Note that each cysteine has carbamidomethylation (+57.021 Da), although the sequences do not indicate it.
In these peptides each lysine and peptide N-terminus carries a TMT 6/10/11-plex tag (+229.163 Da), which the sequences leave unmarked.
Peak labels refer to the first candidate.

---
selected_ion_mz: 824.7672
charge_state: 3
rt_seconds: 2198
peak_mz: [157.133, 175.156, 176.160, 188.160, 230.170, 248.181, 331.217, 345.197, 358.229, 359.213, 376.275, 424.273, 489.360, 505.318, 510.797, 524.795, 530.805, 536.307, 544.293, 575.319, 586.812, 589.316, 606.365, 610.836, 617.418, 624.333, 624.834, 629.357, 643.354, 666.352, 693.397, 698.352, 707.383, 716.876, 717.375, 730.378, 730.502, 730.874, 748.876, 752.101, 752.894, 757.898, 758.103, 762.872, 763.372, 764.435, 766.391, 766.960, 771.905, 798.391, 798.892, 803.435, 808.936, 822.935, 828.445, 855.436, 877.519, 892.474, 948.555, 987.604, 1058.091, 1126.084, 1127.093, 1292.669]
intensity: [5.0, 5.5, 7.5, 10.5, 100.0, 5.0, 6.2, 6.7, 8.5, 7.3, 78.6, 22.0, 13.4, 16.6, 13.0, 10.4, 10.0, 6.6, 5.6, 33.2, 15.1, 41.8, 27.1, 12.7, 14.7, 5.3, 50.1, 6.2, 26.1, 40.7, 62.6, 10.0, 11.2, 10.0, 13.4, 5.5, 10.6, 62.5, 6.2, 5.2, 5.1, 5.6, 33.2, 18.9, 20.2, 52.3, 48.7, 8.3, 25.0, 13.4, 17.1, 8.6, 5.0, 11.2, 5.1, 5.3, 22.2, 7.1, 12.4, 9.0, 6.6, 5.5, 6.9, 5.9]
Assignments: 376.275 (y1) | 505.318 (y2) | 606.365 (y3) | 693.397 (y4) | 764.435 (y5) | 877.519 (y6) | 948.555 (y7) | 359.213 (b1) | 524.795 (b4^2+) | 589.316 (b5^2+) | 624.834 (b6^2+) | 698.352 (b7^2+) | 762.872 (b8^2+) | 798.391 (b9^2+) | 331.217 (a1) | 803.435 (precursor-64^3+) | 230.170 (whole tag) | 763.372 (b8^2+ M+1) | 798.892 (b9^2+ M+1)
Proposed sequence: EKNW[Dioxidation]EAM[Oxidation]EALASTEK
Certainty: 85%
Other candidates: something unlisted [15%]
Chemical formula: C98[13C]12H177N22[15N]3O36S
Precursor error: -1.0 ppm
Share of listed intensity explained: 49%
Bonds covered: 12 of 14
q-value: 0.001
Protein match: Kinectin (Ktn1, Q61595)
Organism: Mus musculus
Precursor neutral mass: 2471.280 Da

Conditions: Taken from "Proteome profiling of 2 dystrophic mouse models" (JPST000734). Organism: Mus musculus. Conditions of this sample: strain: C57BL/6 background; material: tibialis anterior muscle; health: mixed: healthy and Duchenne muscular dystrophy models; multiplexed genotypes: wild type, mdx, mdx52 (3 mice each); fraction: IEF fraction 50. Proteins were digested with trypsin. Acquisition details: instrument Q Exactive, fragmentation HCD.